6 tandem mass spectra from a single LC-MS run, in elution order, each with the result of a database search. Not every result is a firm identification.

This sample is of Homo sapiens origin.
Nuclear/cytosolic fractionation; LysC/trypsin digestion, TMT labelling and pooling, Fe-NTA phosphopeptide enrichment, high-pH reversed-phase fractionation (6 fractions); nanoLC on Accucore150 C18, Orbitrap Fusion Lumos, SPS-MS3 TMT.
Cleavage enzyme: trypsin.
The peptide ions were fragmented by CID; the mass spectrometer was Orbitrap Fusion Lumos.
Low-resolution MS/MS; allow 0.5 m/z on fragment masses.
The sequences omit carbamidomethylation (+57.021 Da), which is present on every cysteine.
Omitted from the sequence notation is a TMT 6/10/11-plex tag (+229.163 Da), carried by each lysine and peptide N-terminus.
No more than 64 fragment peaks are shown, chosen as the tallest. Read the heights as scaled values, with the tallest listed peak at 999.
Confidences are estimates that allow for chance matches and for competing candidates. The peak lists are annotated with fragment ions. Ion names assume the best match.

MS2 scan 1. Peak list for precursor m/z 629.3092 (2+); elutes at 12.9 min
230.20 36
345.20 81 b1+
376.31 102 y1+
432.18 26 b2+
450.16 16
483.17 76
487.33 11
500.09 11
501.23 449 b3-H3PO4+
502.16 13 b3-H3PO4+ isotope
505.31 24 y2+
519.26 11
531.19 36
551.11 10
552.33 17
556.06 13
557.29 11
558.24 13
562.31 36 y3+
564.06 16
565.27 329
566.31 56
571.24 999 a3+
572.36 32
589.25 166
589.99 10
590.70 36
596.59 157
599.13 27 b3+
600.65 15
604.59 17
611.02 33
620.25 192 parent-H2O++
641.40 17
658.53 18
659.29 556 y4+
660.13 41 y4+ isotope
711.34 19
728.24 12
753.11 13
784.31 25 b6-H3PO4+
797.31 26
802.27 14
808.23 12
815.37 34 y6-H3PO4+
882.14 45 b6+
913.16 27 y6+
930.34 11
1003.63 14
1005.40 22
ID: DSS[Phospho]PGEK (confidence 98%)

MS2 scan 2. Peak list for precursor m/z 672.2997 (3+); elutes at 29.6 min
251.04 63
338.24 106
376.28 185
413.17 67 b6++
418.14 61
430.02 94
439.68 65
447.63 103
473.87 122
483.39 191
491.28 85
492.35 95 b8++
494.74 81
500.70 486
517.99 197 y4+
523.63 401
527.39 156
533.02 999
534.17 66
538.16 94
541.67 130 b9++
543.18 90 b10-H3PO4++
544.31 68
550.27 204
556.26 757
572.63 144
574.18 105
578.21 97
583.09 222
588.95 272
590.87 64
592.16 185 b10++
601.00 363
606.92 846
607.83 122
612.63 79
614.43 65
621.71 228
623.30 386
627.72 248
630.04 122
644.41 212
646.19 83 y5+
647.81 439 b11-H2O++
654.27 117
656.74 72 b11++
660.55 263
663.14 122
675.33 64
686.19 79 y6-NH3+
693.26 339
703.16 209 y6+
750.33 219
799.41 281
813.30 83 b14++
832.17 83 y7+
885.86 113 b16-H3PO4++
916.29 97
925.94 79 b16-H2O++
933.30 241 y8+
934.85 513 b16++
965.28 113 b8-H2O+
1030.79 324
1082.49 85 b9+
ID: GQGS[Phospho]VSASVTEGQQNEQ (confidence 45%) / GQGSVS[Phospho]ASVTEGQQNEQ (confidence 40%)

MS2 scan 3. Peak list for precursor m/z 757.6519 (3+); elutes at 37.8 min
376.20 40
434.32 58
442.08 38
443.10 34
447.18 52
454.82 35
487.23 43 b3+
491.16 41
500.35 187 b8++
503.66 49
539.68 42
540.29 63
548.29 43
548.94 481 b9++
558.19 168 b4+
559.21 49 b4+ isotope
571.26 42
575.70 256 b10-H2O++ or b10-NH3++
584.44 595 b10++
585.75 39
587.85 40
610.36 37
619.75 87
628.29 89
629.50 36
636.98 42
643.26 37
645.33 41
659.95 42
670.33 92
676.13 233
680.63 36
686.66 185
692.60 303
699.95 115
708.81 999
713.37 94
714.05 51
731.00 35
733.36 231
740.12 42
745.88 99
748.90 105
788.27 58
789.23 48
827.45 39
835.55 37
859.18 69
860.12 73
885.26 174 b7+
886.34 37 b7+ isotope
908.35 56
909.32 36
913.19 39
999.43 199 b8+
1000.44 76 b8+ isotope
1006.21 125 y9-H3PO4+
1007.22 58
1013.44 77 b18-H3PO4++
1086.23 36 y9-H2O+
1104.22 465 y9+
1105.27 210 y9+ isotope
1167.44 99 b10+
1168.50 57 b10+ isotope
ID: AGEAPTENPAPPTQQS[Phospho]S[Phospho]AE (confidence 75%) / AGEAPTENPAPPT[Phospho]QQS[Phospho]SAE (confidence 5%) / AGEAPTENPAPPT[Phospho]QQSS[Phospho]AE (confidence 5%)

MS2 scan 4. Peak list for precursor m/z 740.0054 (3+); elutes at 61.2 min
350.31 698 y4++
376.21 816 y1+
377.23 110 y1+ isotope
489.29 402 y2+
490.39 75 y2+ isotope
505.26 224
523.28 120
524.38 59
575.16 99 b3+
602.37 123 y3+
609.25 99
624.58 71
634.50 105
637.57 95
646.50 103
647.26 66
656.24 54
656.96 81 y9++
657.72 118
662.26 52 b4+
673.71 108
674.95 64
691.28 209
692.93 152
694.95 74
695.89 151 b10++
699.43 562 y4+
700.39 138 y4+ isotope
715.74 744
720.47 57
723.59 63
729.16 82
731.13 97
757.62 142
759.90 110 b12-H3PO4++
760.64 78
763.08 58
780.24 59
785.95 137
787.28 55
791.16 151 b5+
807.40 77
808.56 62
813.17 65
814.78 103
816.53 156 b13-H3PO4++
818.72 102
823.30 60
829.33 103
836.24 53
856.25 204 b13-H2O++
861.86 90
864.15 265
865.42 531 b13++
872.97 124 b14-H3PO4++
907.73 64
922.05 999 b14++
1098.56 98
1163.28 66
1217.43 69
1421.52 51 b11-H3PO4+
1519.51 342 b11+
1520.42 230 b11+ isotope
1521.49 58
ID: ESESEDS[Phospho]SDDEPLIK (confidence 50%) / ESESEDSS[Phospho]DDEPLIK (confidence 45%)

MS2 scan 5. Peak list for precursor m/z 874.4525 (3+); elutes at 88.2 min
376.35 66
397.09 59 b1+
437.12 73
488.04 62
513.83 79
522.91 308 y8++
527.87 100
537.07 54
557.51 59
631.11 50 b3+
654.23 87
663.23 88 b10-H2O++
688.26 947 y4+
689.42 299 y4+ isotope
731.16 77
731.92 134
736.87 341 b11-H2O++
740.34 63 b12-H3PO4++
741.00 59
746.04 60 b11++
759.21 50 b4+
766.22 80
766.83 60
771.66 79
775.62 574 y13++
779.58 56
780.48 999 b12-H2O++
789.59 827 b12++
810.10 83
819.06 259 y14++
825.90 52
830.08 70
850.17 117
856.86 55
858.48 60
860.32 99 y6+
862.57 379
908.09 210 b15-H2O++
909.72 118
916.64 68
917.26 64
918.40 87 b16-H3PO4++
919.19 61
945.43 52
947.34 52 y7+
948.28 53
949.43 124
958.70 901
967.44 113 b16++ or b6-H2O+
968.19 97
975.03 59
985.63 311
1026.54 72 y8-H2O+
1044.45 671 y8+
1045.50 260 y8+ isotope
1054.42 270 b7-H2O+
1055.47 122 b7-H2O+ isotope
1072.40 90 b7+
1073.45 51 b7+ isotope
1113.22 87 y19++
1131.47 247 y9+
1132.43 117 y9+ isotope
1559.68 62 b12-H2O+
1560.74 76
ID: S[Phospho]PHQLLSPSSFSPSATPSQK (confidence 95%)

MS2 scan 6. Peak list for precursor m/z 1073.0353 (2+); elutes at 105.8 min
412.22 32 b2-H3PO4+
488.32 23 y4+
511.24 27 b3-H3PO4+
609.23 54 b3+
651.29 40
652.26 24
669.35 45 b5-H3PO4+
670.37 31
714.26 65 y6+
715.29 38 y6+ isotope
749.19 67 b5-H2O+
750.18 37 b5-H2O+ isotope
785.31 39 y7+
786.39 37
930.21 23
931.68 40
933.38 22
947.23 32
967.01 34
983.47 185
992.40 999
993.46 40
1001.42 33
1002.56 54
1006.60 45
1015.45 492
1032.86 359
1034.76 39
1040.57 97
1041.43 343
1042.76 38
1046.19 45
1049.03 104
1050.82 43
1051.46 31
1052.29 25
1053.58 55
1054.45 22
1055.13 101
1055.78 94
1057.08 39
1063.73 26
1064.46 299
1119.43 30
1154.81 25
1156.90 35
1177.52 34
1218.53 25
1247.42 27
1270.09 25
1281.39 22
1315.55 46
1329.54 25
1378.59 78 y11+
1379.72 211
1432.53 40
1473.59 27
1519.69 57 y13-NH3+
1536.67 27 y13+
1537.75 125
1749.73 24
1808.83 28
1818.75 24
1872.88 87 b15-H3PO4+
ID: S[Phospho]LVGTPYWM[Oxidation]APELISR (confidence 90%)